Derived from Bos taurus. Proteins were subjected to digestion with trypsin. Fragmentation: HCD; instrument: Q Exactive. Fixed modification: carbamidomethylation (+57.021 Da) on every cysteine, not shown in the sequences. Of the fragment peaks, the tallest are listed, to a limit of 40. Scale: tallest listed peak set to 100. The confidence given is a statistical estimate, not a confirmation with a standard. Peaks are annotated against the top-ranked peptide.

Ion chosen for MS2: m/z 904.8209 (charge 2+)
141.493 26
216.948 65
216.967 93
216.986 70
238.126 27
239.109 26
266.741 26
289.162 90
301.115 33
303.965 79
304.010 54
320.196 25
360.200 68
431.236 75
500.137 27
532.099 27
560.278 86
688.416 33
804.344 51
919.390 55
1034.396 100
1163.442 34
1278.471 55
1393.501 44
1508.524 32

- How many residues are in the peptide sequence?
  The peptide has 18 residues.

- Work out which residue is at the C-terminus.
  Arginine [R].

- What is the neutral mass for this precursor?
  The value is 1807.627 Da, the product of (m/z − 1.00728) and 2.

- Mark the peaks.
  289.16 y3 | 360.20 y4 | 431.24 y5 | 560.28 y6 | 804.34 y8 | 1034.40 y10 | 1163.44 y11 | 1278.47 y12 | 1393.50 y13 | 1508.52 y14 | 301.12 b4

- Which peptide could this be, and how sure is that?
  - AGGDDDDEDDDEEAAGGR 99%

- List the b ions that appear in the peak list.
  b4.

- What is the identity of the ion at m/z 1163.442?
  At m/z 1163.442 the ion is y11, which denotes the last 11 residues (EDDDEEAAGGR), charge 1+.

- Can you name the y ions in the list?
  y3, y4, y5, y6, y8, y10, y11, y12, y13 and y14.

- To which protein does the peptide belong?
  Zinc finger protein 787 (ZNF787, E1BGX5), residues 401 to 418.